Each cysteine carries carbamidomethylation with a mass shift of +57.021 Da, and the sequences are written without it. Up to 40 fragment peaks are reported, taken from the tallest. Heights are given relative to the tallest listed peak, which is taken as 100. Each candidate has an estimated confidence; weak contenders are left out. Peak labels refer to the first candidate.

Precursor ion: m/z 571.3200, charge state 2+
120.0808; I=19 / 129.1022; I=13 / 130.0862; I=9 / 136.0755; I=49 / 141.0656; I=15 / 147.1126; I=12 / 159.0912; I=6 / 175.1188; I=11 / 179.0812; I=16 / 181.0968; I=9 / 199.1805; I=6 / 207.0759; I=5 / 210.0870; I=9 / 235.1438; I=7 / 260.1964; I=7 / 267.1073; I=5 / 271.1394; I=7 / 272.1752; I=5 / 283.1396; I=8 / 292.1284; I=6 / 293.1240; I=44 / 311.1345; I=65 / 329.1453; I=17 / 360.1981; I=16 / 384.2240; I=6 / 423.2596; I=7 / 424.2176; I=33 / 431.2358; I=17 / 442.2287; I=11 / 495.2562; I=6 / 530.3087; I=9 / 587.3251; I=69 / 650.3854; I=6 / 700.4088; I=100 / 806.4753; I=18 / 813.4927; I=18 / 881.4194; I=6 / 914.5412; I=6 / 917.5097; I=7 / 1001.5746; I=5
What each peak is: y1 +R (175.1188); y4 +GAG (360.1981); y5 +A (431.2358); y6 +V (530.3087); y7 +G (587.3251); y8 +I (700.4088); y9 +I (813.4927); y10 +T (914.5412); y11 +S (1001.5746); b1 +[Carbamyl]-P (141.0656); b3 +ST (329.1453); b4 +I (442.2287); b2-H2O (210.0870); b3-H2O (311.1345); b4-H2O (424.2176)
Peptide matches:
#1 [Carbamyl]-PSTIIGVAGAGR: 99%
Molecular formula: C48H84N16O16
Precursor error: +0.3 ppm
Observed mass: 1140.625 Da

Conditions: Source organism: Homo sapiens. The sample: run type: fraction series; strain: HEK293; material: cells; dose: 250 µg peptide; fraction: 05. Proteins were digested with trypsin. Peptide fragmentation: HCD.